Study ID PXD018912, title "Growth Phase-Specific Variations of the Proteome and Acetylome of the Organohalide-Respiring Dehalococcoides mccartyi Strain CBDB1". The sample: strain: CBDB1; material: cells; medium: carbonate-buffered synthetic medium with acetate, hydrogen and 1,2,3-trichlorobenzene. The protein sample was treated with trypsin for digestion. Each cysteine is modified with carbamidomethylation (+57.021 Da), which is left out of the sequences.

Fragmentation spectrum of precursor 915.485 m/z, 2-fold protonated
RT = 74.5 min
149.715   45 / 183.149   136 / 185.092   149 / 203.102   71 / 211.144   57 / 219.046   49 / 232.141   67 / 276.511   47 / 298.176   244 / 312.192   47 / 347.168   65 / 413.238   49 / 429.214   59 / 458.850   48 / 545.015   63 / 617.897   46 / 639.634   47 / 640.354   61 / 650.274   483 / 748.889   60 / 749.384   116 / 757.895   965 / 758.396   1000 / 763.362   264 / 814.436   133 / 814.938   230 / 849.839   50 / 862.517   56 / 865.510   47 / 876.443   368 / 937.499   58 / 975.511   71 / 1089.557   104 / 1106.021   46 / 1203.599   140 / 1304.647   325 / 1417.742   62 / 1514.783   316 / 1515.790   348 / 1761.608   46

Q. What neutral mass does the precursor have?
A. (m/z − 1.00728) × 2 = 1828.955 Da.

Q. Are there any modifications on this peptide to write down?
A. No, none.

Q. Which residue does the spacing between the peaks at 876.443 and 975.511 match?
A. With a residue mass of 99.068, valine (V) matches the gap of 99.068.

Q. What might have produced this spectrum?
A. TTLPITNNVLISTDDGR (secure, 99%)

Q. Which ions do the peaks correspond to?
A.
- y14(2+) isotope, 758.396
- y14(2+), 757.895
- y6, 650.274
- y8, 876.443
- y14 isotope, 1515.790
- y12, 1304.647
- y14, 1514.783
- y7, 763.362
- b3-H2O, 298.176
- y15(2+) isotope, 814.938
- b2-H2O, 185.092
- y11, 1203.599
- int(LP-CO), 183.149
- y15(2+), 814.436
- y14-NH3(2+), 749.384
- y10, 1089.557
- b2, 203.102
- y9, 975.511
- y2, 232.141
- y3, 347.168
- y13, 1417.742
- y14-H2O(2+), 748.889
- b9-NH3, 937.499
- int(LP), 211.144
- b4, 413.238
- int(TLP), 312.192